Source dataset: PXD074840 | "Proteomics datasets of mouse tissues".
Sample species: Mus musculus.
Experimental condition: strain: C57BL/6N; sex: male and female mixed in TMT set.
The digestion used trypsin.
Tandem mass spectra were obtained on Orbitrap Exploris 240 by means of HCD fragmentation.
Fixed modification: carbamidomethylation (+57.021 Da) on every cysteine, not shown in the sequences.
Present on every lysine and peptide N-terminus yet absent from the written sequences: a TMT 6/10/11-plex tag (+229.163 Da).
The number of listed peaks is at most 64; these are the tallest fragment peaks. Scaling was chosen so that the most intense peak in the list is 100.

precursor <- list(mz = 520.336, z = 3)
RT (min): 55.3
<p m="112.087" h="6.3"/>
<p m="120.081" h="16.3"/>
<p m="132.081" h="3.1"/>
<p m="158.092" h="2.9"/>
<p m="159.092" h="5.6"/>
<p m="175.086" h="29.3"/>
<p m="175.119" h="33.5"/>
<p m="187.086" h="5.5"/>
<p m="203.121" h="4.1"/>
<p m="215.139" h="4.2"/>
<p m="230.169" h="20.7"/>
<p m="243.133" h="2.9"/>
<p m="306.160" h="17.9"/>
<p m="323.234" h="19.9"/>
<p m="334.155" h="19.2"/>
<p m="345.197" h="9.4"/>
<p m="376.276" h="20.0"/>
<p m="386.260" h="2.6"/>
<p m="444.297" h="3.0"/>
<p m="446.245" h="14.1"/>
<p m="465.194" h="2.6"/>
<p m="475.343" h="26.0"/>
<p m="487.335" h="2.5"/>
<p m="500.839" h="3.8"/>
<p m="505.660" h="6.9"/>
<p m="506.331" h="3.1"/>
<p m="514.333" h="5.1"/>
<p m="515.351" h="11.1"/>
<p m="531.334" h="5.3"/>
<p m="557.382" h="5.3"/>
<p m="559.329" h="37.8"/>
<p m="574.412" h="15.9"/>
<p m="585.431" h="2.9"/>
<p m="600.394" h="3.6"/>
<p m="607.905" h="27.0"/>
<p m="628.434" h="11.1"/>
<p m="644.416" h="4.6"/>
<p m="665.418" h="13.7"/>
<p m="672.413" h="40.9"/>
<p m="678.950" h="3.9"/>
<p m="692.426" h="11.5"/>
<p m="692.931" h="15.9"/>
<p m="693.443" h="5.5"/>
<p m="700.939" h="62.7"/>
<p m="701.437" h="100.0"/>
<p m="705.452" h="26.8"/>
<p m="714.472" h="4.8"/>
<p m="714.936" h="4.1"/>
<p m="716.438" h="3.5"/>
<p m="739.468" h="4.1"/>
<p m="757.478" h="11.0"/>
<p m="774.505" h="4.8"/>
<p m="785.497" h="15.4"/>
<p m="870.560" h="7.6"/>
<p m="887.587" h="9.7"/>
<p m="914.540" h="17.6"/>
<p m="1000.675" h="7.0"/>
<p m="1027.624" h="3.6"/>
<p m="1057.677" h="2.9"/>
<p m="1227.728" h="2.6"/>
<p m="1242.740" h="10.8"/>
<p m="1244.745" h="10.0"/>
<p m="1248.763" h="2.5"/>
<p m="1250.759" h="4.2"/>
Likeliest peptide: EISLLKELR
How sure: 0.45
Close rivals: ESILLKELR [0.40]; EISLLEKLR [0.05]
These differ by one swap of neighbours.
Measured neutral mass: 1557.986 Da
Fragment assignments (top candidate):
Imm-R-NH3 112.087
y1-NH3+ 158.092
y1+ 175.119
whole tag 230.169
y5++ 444.297
y6++ 500.839
prec-H2O+++ 514.333
a3+ 531.334
b3+ 559.329
int. LKE 600.394
a4+ 644.416
b4+ 672.413
y4-NH3+ 757.478
y4+ 774.505
b5+ 785.497
y5-NH3+ 870.560
y5+ 887.587
y6+ 1000.675